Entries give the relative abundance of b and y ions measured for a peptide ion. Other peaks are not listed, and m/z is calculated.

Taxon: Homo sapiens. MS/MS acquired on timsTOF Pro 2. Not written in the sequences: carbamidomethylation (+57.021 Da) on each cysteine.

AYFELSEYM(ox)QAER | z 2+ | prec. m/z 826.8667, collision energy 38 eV
304.1616 / 100 [y2], 511.2187 / 90 [b4], 624.3028 / 42 [b5], 650.2927 / 60 [y5], 813.3560 / 94 [y6], 942.3986 / 22 [y7],
1029.4305 / 40 [y8], 1142.5146 / 52 [y9]

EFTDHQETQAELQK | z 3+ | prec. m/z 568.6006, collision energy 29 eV
275.1714 / 58 [y2], 277.1183 / 35 [b2], 388.2554 / 61 [y3], 409.2243 / 48 [y7++], 517.2980 / 60 [y4], 558.7333 / 37 [b9++],
588.3351 / 100 [y5], 606.3044 / 19 [y10++], 630.2518 / 9 [b5], 663.8179 / 59 [y11++], 714.3417 / 56 [y12++], 716.3937 / 64 [y6],
758.3104 / 10 [b6], 779.3444 / 30 [b13++], 817.4414 / 68 [y7], 946.4840 / 33 [y8], 988.4007 / 19 [b8]

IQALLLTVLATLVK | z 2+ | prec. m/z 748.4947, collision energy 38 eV
242.1499 / 72 [b2], 313.1870 / 76 [b3], 426.2711 / 57 [b4], 460.3130 / 100 [y4], 531.3501 / 42 [y5], 539.3552 / 47 [b5],
644.4341 / 29 [y6], 652.4392 / 36 [b6], 844.5502 / 14 [y8], 957.6343 / 71 [y9], 1070.7184 / 29 [y10], 1254.8395 / 14 [y12]